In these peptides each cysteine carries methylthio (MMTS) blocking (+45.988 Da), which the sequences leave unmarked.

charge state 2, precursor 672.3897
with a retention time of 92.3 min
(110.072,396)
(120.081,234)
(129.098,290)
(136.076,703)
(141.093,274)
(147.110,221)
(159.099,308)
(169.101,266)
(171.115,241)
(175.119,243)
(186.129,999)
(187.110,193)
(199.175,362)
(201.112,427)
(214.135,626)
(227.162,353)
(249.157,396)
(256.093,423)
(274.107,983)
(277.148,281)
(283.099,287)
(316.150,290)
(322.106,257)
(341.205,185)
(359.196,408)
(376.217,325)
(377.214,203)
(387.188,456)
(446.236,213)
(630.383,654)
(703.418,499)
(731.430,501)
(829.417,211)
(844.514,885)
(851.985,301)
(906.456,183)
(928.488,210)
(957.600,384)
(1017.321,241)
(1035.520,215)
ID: ASDLIITPATTLK
Confidence in the match: secure, 99%
Alternatives: none found
Modified residues: none | Chemical formula: C60H106N14O20 | Precursor mass error: -4.4 ppm | Intensity explained: 33% | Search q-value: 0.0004 | Source protein: Branched-chain-amino-acid aminotransferase (BCAT1, A0A8V0YKJ7)
Interpreted peaks:
- b3-H2O, 256.09
- b3, 274.11
- int. SDL, 316.15
- a4, 359.20
- b4, 387.19
- y6, 630.38
- y7, 731.43
- y8, 844.51
- y9, 957.60

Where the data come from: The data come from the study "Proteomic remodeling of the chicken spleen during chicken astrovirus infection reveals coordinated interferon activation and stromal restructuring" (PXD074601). This one is from Gallus gallus. Experimental condition: strain: specific-pathogen-free White Leghorn; material: spleen; time: 4 days post-infection. Cleaved with trypsin. The measurements were made on Q Exactive.